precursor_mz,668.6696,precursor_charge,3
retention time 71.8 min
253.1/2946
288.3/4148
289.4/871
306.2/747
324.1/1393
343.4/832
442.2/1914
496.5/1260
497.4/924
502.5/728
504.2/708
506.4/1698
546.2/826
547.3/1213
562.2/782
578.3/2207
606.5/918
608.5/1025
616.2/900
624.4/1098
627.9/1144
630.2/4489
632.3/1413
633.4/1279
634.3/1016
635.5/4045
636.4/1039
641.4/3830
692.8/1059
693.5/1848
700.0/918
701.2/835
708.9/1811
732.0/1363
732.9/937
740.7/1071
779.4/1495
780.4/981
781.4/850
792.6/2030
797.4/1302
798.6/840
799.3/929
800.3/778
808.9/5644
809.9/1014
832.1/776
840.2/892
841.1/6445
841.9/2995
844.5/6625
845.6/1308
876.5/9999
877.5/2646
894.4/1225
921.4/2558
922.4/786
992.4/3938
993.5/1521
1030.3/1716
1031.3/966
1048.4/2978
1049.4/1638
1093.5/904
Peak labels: 442.2 (y4), 578.3 (y5), 693.5 (y6), 792.6 (y7), 921.4 (y8), 992.4 (y9), 546.2 (y10^2), 797.4 (y14^2), 841.1 (y15^2), 876.5 (y16^2), 253.1 (b2), 324.1 (b3), 799.3 (b7), 306.2 (b3-H2O), 922.4 (y8 M+1), 993.5 (y9 M+1)
Best hit: DHASIQM(ox)NVAEVDK(+8)VTGR(+10)
Confidence: 0.99
Monoisotopic mass: 2002.9861 Da
Mass error: +0.4 ppm
Share of listed intensity explained: 34%
Stretches of unproven order: D1-H2, I5-M7, V15-R18

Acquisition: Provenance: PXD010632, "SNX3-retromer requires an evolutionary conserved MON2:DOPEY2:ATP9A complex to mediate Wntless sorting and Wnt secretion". Species of origin: Homo sapiens. Sample details: strain: RPE-1; material: cell lysate; extract: GFP nanotrap immunoprecipitation; silac channels: GFP (light), GFP-SNX3 (medium), GFP-SNX12 (heavy). Proteins were subjected to digestion with trypsin. Instrument: LTQ Orbitrap Velos, CID. Fragment tolerance: 0.5 m/z.